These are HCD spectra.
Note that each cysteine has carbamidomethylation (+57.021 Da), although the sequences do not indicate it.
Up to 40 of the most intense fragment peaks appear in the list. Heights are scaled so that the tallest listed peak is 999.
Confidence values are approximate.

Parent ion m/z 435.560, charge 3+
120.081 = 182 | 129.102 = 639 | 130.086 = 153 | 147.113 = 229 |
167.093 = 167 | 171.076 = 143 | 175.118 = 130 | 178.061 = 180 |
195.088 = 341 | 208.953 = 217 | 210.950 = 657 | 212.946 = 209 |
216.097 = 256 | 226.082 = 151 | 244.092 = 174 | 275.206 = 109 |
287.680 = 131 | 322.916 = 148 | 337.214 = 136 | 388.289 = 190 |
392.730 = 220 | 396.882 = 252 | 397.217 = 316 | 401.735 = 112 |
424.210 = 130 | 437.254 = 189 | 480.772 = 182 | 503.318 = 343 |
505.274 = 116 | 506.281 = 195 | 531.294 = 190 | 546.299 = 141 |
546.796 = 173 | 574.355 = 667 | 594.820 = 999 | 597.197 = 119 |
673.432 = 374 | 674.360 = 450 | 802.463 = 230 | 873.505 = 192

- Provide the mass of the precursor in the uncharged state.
  (m/z − 1.00728) × 3 = 1303.658 Da.

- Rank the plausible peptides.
  - NETSAEVADLKK - 99%

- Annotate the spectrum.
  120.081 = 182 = unassigned | 129.102 = 639 = y1-H2O | 130.086 = 153 = y1-NH3 | 147.113 = 229 = y1 |
167.093 = 167 = unassigned | 171.076 = 143 = unassigned | 175.118 = 130 = unassigned | 178.061 = 180 = unassigned |
195.088 = 341 = unassigned | 208.953 = 217 = unassigned | 210.950 = 657 = unassigned | 212.946 = 209 = unassigned |
216.097 = 256 = a2 | 226.082 = 151 = b2-H2O | 244.092 = 174 = b2 | 275.206 = 109 = y2 |
287.680 = 131 = y5²⁺ | 322.916 = 148 = unassigned | 337.214 = 136 = y6²⁺ | 388.289 = 190 = y3 |
392.730 = 220 = y7-H2O²⁺ | 396.882 = 252 = unassigned | 397.217 = 316 = unassigned | 401.735 = 112 = y7²⁺ |
424.210 = 130 = unassigned | 437.254 = 189 = y8²⁺ | 480.772 = 182 = y9²⁺ | 503.318 = 343 = y4 |
505.274 = 116 = unassigned | 506.281 = 195 = unassigned | 531.294 = 190 = y10²⁺ | 546.299 = 141 = unassigned |
546.796 = 173 = unassigned | 574.355 = 667 = y5 | 594.820 = 999 = unassigned | 597.197 = 119 = unassigned |
673.432 = 374 = unassigned | 674.360 = 450 = unassigned | 802.463 = 230 = y7 | 873.505 = 192 = y8

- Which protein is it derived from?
  Protein canopy homolog 3 (CNPY3, Q9BT09), residues 153 to 164.

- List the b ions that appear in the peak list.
  b2.